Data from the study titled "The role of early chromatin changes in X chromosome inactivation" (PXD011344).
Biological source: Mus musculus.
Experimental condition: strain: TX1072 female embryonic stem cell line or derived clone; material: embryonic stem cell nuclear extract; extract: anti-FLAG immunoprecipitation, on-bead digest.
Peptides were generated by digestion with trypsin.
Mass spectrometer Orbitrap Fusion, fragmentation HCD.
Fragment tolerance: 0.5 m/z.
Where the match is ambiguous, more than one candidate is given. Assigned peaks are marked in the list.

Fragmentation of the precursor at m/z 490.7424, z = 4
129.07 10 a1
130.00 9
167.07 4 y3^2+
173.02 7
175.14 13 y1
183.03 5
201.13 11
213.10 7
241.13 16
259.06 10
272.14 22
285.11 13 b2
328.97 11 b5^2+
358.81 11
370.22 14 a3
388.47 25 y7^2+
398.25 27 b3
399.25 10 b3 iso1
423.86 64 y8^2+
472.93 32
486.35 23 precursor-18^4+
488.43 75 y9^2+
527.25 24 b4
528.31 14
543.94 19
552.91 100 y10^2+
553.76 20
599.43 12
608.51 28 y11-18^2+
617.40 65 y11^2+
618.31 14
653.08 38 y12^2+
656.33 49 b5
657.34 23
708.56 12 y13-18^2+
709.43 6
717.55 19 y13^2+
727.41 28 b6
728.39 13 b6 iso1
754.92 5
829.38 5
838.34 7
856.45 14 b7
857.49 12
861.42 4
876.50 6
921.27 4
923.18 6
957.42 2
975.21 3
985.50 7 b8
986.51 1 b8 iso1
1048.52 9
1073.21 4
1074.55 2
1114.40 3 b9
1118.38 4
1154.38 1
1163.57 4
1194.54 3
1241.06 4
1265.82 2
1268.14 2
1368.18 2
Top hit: RQLEEAEEEATRANASR
Posterior probability: 0.99
Modified residues: none; Molecular formula: C77H130N28O32; Calculated mass: 1958.9406 Da; Precursor mass error: -0.1 ppm; Bonds covered: 11 of 16; Organism: Mus musculus; Stretches of unproven order: R1-Q2, T11-N14, A15-S16